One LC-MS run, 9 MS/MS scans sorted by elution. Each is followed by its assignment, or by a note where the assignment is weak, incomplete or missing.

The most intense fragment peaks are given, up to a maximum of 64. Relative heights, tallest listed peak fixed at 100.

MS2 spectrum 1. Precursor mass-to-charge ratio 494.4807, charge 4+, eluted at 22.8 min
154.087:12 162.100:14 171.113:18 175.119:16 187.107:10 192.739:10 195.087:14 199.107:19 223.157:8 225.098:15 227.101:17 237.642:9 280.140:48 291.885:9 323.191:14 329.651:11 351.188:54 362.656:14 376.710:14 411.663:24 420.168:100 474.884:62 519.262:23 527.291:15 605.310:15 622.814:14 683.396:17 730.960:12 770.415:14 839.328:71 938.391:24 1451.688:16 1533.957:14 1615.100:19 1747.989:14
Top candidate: RGHEEDDVPEFHSHGVK, good, 90%
Molecular formula: C84H123N27O29 | Calculated monoisotopic mass: 1973.8980 Da | Cleavages seen: 5 of 16 | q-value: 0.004 | Protein: Fibrinogen alpha chain (LOC106578169, A0A1S3N9Y0) | Specificity: one end was not made by the enzyme | Residues the ladder does not order: R1-H3, E4-D6, P9-H12, S13-K17
Explained peaks: y5 (527.291), y9++ (519.262), b3 (351.188), b6++ (362.656), b7 (839.328), b7++ (420.168), b8 (938.391), a3 (323.191), internal GH (195.087), internal PE-CO (199.107), internal HS (225.098), internal PE (227.101)

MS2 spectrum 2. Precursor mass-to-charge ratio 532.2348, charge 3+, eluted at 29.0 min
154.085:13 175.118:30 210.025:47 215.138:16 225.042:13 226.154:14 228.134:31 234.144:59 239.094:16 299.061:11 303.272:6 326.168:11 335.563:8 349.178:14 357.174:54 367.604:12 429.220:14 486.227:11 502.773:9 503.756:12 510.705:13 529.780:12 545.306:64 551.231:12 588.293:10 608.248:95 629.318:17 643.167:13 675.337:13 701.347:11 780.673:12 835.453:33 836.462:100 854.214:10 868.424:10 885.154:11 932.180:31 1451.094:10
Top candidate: INELEGNSEGSDDSK isolated at M+1, good, 90%
Molecular formula: C62H100N18O31 | Calculated monoisotopic mass: 1592.6802 Da | Cleavages seen: 6 of 14 | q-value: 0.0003 | Protein: Leucine-rich repeat-containing protein DDB_G0290503 isoform X1 (LOC106569441, A0ABM3CUI0) | Residues the ladder does not order: I1-N2, L4-E9, S11-D12, S14-K15
Explained peaks: y2 (234.144), y3 (349.178), y5 (551.231), y6 (608.248), b2 (228.134), b3 (357.174)

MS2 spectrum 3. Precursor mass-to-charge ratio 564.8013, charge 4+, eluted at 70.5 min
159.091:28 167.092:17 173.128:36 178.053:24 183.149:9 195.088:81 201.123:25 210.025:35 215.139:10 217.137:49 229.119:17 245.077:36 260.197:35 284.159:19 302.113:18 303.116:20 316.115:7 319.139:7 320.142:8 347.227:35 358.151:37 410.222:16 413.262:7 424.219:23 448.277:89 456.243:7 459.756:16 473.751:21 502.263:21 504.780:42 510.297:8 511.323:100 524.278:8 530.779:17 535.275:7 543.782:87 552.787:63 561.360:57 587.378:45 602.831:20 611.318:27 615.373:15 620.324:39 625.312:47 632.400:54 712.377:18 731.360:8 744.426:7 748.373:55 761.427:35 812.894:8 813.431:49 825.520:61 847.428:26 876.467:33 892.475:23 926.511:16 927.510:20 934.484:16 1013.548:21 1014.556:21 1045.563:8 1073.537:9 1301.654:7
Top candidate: GHYVRPHVGTYLDEAITSIK, firm, 99%
Molecular formula: C102H158N28O30 | Calculated monoisotopic mass: 2255.1699 Da | Cleavages seen: 13 of 19 | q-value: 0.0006 | Specificity: one end was not made by the enzyme | Residues the ladder does not order: G1-H2, V4-H7, Y11-L12, I19-K20
Explained peaks: y2 (260.197), y3 (347.227), y4 (448.277), y5 (561.360), y6 (632.400), y8 (876.467), b2 (195.088), b3 (358.151), b7 (847.428), b7++ (424.219), b8++ (473.751), b9++ (502.263), b10++ (552.787), b13++ (748.373), b14++ (812.894), y6-NH3 (615.373), y15-H2O++ (813.431), b10-H2O++ (543.782), b11-H2O++ (625.312), a2 (167.092), internal SI-CO (173.128), internal SI (201.123), internal IT (215.139), internal LD (229.119), internal DE (245.077), internal DEA (316.115)

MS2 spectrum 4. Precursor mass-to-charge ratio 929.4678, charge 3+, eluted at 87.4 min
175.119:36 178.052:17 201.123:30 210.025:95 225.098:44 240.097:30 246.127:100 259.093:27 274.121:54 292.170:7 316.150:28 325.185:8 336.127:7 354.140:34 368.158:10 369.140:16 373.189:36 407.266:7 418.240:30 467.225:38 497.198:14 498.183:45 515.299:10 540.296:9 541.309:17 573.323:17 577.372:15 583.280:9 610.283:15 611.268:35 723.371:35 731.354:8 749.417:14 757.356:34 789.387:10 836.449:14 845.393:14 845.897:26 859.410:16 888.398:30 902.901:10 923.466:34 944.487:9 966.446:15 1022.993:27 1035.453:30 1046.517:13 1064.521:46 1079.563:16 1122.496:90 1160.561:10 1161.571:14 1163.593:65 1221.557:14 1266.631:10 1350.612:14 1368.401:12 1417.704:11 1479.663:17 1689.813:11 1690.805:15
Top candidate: QQEELLLKNPIEEVSFMSHDKDR isolated at M+1, firm, 98%
Molecular formula: C120H193N33O41S | Calculated monoisotopic mass: 2784.3752 Da | Cleavages seen: 12 of 22 | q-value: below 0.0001 | Protein: C3/C5 convertase (LOC106602980, A0A1S3RH23) | Residues the ladder does not order: Q1-L5, L7-N9, P10-I11, S18-D20, K21-D22
Explained peaks: y1 (175.119), y3 (418.240), y6 (757.356), y7 (888.398), y8 (1035.453), y9 (1122.496), y10 (1221.557), y11 (1350.612), y12 (1479.663), y14 (1689.813), y14++ (845.393), y17++ (1022.993), y18++ (1079.563), b2-NH3 (240.097), b3-H2O (368.158), b3-NH3 (369.140), b4-H2O (497.198), b4-NH3 (498.183), b5-H2O (610.283), b5-NH3 (611.268), b6-H2O (723.371), b7-H2O (836.449), b9-NH3++ (540.296), precursor-NH3+++ (923.466), internal SH (225.098), internal EE (259.093), internal EVS (316.150), internal NPI (325.185), y14++ 13C (845.897), y14 13C (1690.805)

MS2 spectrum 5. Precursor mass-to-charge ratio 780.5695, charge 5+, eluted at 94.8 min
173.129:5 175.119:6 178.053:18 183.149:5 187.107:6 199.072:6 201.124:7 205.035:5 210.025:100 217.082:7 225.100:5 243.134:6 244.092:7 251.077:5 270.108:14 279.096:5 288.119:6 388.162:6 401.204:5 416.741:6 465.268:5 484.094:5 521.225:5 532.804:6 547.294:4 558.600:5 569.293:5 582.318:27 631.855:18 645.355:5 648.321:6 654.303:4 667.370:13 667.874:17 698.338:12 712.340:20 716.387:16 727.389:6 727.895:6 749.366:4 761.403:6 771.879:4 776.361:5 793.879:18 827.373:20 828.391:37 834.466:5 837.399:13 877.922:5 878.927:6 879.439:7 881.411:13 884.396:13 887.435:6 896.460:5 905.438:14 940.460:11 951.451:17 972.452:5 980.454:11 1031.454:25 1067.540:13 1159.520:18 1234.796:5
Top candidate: ASRPFSMQPHGVQYSVEQSGTLYYNELEESYTAK isolated at M+2, good, 85%
Molecular formula: C172H254N44O58S | Calculated monoisotopic mass: 3895.7999 Da | Cleavages seen: 10 of 33 | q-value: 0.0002 | Protein: ferroxidase (cp, A0A1S3KL83) | Residues the ladder does not order: A1-Q8, P9-V12, V16-E17, Q18-E26, S30-K34
Explained peaks: y5 (569.293), y6 (698.338), y7 (827.373), y8 (940.460), b8 (905.438), b12++ (648.321), b13++ (712.340), b14++ (793.879), b15++ (837.399), b15+++ (558.600), b17++ (951.451), y2-NH3 (201.124), b15-H2O++ (828.391), b16-H2O++ (877.922)

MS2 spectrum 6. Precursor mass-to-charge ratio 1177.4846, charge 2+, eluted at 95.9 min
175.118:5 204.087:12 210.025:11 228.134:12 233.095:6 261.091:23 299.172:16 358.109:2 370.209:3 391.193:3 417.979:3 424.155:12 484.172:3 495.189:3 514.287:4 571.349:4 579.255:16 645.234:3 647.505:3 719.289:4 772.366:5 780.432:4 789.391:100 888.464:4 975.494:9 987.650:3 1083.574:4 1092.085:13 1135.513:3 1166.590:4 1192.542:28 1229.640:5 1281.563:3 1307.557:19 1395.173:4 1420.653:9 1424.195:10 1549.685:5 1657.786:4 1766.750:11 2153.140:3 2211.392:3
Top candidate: MEYYGC(cam)ELDGC(cam)SVPLGMESR isolated at M+1, firm, 99%
Molecular formula: C97H149N25O35S4 | Calculated monoisotopic mass: 2351.9531 Da | Cleavages seen: 14 of 19 | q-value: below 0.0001 | Protein: ferroxidase (f5, A0A1S3NXF1) | Residues the ladder does not order: M1-E2, G5-C6, P14-L15, G16-M17, E18-S19
Explained peaks: y1 (175.118), y3 (391.193), y5 (579.255), y7 (789.391), y8 (888.464), y9 (975.494), y10 (1135.513), y11 (1192.542), y12 (1307.557), y13 (1420.653), y14 (1549.685), y16 (1766.750), b2 (261.091), b3 (424.155), y7-NH3 (772.366), a2 (233.095)

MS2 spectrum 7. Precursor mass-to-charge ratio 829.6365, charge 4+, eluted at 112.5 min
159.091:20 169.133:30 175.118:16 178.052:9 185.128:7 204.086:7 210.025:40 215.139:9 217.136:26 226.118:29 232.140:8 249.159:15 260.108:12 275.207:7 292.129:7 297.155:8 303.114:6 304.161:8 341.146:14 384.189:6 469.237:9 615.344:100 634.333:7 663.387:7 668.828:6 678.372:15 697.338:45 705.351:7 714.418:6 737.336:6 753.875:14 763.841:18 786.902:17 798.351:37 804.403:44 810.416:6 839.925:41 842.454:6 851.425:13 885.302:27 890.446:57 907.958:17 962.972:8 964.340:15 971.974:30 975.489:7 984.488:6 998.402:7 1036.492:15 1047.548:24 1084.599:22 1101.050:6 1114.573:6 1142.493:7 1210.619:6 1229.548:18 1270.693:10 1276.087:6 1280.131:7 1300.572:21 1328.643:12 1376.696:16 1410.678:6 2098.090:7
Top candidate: DGSTTDSN(deam)GQMQYLLESNTWIEQVPNEKK isolated at M+2, good, 85%
Molecular formula: C140H217N37O54S | Calculated monoisotopic mass: 3312.5092 Da | Cleavages seen: 8 of 28 | Protein: Complement C4 (LOC106573398, A0ABM3EVL7) | Residues the ladder does not order: D1-Q10, M11-L14, S17-W20, I21-Q23, P25-E27
Explained peaks: y2 (275.207), y5 (615.344), y6 (714.418), y9 (1084.599), y13++ (786.902), y14++ (851.425), y15++ (907.958), b10 (964.340), internal PNE (341.146), internal PNEK (469.237), imm. W (159.091)

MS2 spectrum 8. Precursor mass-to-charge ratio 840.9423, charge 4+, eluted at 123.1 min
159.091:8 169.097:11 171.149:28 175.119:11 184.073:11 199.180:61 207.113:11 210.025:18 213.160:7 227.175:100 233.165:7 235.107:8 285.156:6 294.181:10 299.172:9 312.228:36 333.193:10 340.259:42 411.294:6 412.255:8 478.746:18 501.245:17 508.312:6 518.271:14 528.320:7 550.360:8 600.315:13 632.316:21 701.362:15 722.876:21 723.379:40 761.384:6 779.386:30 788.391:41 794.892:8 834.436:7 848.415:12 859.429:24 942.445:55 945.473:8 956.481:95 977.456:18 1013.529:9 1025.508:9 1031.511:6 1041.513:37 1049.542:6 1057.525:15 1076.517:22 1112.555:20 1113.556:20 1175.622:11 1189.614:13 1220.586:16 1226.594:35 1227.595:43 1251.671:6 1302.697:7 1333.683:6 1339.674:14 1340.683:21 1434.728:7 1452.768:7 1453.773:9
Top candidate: VVLVSFQSGYIFIQTDKTIYTPASTVYYR isolated at M+1, tentative, 60%; else VVLVSFQ(deam)SGYIFIQTDKTIYTPASTVYYR, speculative, 15%; else VVLVSFQSGYIFIQ(deam)TDKTIYTPASTVYYR, speculative, 10%
Explained peaks for the leading candidate: y1 (175.119), y3 (501.245), y4 (600.315), y5 (701.362), y6 (788.391), y7 (859.429), y8 (956.481), y8++ (478.746), y9 (1057.525), y10 (1220.586), y11 (1333.683), y12 (1434.728), b3 (312.228), b4 (411.294), y16-NH3++ (945.473), a2 (171.149)

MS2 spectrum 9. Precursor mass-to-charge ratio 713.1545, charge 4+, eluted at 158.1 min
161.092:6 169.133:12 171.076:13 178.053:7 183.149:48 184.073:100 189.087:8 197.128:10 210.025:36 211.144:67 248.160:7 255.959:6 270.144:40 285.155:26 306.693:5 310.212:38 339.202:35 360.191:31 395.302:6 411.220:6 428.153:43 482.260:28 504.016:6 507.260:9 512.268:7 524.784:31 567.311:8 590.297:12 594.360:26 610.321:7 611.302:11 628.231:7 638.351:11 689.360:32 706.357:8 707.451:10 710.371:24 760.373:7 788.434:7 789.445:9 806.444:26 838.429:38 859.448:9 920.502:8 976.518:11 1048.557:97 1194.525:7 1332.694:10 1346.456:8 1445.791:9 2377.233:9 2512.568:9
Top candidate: STVPVYFTVVPLVIGNIPIQVEAYTK isolated at M+2, good, 90%
Molecular formula: C136H215N29O37 | Calculated monoisotopic mass: 2846.5834 Da | Cleavages seen: 11 of 25 | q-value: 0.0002 | Protein: Complement C4-B (LOC106581002, A0A1S3NRS7) | Residues the ladder does not order: S1-T2, V3-V13, N16-I17, P18-I19, T25-K26
Explained peaks: y2 (248.160), y3 (411.220), y4 (482.260), y5 (611.302), y6 (710.371), y7 (838.429), y9 (1048.557), y9++ (524.784), y11++ (638.351), y12 (1332.694), y13 (1445.791), b2 (189.087), b2-H2O (171.076), b3-H2O (270.144), b9-H2O (976.518), a2 (161.092), internal IGN (285.155), internal VPL (310.212), internal PIQ (339.202), internal PVY (360.191), internal PVYF (507.260), internal PIQVE (567.311), internal PLVIGN (594.360)

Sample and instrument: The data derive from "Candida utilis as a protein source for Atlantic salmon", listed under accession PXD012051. Material from Salmo salar was analysed. Sample details: material: blood plasma. Proteins were proteolysed with trypsin. Instrument of acquisition: Q Exactive.